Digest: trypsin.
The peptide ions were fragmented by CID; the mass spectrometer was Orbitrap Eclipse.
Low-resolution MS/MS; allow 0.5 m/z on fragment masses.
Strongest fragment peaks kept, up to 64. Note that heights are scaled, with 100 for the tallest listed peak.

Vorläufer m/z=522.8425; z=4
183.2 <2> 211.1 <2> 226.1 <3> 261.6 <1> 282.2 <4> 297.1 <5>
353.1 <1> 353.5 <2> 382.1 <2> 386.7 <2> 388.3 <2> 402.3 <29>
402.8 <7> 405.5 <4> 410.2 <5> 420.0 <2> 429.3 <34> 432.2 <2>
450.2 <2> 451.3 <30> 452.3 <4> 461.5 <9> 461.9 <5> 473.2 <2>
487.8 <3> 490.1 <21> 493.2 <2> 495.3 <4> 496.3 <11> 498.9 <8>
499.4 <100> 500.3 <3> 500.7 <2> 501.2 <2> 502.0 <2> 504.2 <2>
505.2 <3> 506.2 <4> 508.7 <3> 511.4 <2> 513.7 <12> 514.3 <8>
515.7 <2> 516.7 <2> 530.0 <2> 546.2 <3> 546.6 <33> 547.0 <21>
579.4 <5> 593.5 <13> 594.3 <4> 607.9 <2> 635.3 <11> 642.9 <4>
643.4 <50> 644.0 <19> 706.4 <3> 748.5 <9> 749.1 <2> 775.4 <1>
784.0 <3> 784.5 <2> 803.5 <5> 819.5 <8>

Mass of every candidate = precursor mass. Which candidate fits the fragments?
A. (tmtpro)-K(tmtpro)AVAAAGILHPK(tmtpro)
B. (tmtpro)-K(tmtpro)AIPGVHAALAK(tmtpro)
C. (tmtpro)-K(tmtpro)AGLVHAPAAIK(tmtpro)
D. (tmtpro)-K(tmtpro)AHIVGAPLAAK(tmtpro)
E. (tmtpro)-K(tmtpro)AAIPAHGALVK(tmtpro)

D ((tmtpro)-K(tmtpro)AHIVGAPLAAK(tmtpro)). Matched ions (b and y): 6 for A, 10 for B, 17 for C, 24 for D and 7 for E.

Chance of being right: 99%
Labelled peaks: 451.3 = y1+ | 593.5 = y3+ | 706.4 = y4+ | 803.5 = y5+ | 402.3 = y5++ | 643.4 = b7++ | 748.5 = b9++ | 499.4 = b9+++ | 784.0 = b10++ | 819.5 = b11++ | 546.6 = b11+++ | 452.3 = y1+ M+1 | 594.3 = y3+ M+1